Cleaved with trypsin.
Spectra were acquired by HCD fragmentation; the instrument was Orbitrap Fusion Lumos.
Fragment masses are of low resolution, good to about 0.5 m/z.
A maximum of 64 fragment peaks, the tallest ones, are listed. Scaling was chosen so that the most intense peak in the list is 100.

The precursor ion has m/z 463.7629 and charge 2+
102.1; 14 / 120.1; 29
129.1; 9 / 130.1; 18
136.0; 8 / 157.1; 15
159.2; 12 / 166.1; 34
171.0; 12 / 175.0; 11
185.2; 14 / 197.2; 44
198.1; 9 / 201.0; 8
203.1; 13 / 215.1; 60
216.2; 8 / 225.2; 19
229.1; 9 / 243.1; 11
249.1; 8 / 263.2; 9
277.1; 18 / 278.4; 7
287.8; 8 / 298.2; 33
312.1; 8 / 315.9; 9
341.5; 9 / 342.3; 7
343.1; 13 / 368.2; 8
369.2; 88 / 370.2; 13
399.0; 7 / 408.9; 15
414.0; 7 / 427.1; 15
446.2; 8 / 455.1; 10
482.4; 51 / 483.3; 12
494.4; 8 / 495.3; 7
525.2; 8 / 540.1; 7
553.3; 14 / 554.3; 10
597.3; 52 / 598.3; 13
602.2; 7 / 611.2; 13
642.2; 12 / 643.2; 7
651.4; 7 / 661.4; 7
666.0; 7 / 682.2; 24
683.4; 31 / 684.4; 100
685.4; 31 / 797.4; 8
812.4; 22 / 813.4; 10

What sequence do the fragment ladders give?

Precursor: m/z 463.7629; charge: 2+; neutral mass: 925.511 Da.

y series, C-terminal end first, starting from the mass of water plus a proton (19.018):
y ion 185.2: +166.2 = a gap that this step does not resolve
y ion 298.2: +113.0 = L/I
y ion 369.2: +71.0 = A
y ion 482.4: +113.2 = L/I
y ion 597.3: +114.9 = D
y ion 684.4: +87.1 = S
y ion 797.4: +113.0 = L/I
How far from the last y ion to MH+? 129.1 = E

From these steps alone: ELSDLAL<166.2>. L = Leu or Ile.

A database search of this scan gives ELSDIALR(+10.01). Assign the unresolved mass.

166.2 Da is R(+10.01), whose residues add up to 166.109.
Whole peptide: calculated 925.511 Da, measured 925.511.

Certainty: confident
Identified fragments: 684.4 (y6), 369.2 (y3), 215.1 (a2), 597.3 (y5), 482.4 (y4), 298.2 (y2), 685.4 (y6 isotope), 225.2 (b2-H2O), 427.1 (b4-H2O), 102.1 (a1), 185.2 (y1), 598.3 (y5 isotope), 611.2 (b6-H2O), 370.2 (y3 isotope), 483.3 (y4 isotope), 243.1 (b2), 797.4 (y7), 312.1 (b3-H2O)